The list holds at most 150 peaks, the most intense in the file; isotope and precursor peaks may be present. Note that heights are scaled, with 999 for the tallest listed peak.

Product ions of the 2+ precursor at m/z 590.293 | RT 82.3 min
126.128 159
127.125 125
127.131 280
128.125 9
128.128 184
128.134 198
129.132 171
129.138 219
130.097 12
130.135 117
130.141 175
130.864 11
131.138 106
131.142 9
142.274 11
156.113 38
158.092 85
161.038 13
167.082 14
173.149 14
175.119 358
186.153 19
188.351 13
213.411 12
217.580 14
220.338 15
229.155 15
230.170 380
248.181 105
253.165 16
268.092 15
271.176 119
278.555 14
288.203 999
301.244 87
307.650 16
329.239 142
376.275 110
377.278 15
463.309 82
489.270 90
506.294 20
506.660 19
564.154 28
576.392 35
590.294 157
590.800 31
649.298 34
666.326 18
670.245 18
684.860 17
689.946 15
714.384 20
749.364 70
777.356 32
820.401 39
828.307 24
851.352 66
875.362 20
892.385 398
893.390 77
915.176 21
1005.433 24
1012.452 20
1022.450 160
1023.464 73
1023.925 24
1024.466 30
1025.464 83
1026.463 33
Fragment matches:
ion	m/z
reporter	126.128
reporter	127.125
reporter	127.131
reporter	128.125
reporter	128.128
reporter	128.134
reporter	129.132
reporter	129.138
reporter	130.135
reporter	130.141
reporter	131.138
reporter	131.142
y1-NH3	158.092
y1	175.119
tag ion	230.170
y2-NH3	271.176
y2	288.203
a1	301.244
b1	329.239
b2	489.270
int C[+57.0215]C[+57.0215]QD	564.154
prec++	590.294
prec++ M+1	590.800
b3	649.298
a4	749.364
b4	777.356
y6	851.352
b5-NH3	875.362
b5	892.385
b5 M+1	893.390
First choice: [+229.1629]-VC[+57.0215]C[+57.0215]QDIR, firm
PTMs: a TMT 6/10/11-plex tag on the N-terminus, carbamidomethylation on C2 and carbamidomethylation on C3
Theoretical neutral mass: 1178.5739 Da
Cleavages seen: 6 of 6
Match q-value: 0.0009
Order not shown by the fragments: none

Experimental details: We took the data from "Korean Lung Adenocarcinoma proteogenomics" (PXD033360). The biological material was derived from Homo sapiens. Recorded for this sample: material: lung tissue; clinical group: never-smoker lung adenocarcinoma without EGFR or ALK alteration; extract: tryptic peptides, high-pH reversed-phase fraction, global proteome; fraction: 6. The protease used was trypsin. These are HCD spectra acquired on Q Exactive.